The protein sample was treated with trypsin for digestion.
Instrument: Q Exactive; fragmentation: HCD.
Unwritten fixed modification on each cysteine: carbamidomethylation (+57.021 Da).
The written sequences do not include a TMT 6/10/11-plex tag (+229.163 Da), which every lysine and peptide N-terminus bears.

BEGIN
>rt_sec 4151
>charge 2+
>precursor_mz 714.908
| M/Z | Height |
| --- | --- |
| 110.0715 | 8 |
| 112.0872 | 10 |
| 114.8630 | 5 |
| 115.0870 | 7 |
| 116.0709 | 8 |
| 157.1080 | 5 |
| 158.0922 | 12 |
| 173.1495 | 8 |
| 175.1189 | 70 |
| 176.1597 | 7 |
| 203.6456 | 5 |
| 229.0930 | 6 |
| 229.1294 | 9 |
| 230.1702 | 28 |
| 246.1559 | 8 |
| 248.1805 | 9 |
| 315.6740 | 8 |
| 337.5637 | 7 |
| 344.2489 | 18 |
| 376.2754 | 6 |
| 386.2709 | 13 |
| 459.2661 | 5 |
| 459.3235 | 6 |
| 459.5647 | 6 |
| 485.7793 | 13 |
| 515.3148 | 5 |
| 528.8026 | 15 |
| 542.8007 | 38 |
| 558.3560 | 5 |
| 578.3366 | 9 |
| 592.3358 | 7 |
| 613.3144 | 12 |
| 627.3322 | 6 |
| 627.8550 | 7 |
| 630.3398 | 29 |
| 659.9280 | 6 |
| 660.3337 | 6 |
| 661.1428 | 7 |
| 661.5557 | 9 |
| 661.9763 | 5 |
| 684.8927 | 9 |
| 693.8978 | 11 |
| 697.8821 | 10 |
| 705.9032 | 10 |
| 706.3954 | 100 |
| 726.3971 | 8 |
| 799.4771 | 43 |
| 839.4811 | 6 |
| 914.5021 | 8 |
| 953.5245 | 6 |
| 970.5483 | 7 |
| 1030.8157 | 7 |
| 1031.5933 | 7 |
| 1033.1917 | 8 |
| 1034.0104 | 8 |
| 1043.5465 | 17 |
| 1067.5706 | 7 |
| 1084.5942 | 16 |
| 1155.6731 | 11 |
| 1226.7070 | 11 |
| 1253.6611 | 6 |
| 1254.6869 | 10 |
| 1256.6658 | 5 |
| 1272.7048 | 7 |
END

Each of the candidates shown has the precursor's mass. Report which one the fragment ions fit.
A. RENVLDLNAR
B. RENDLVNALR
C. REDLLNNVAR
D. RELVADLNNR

C
Number of matched b and y ions: 9 for A, 7 for B, 15 for C and 7 for D.

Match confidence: 99%
What each peak is:
imm. R-NH3: 112.0872
y1-H2O: 157.1080
y1-NH3: 158.0922
y1: 175.1189
int NN: 229.0930
y2-NH3: 229.1294
whole tag: 230.1702
y2: 246.1559
b1: 386.2709
y4: 459.2661
b6²⁺: 485.7793
b2: 515.3148
b7²⁺: 542.8007
b8²⁺: 592.3358
b3-NH3: 613.3144
b9²⁺: 627.8550
b3: 630.3398
precursor-H2O²⁺: 705.9032
precursor-NH3²⁺: 706.3954
b4-NH3: 726.3971
y7: 799.4771
b5-NH3: 839.4811
y8: 914.5021
b6-NH3: 953.5245
b6: 970.5483
y9: 1043.5465
b7-NH3: 1067.5706
b7: 1084.5942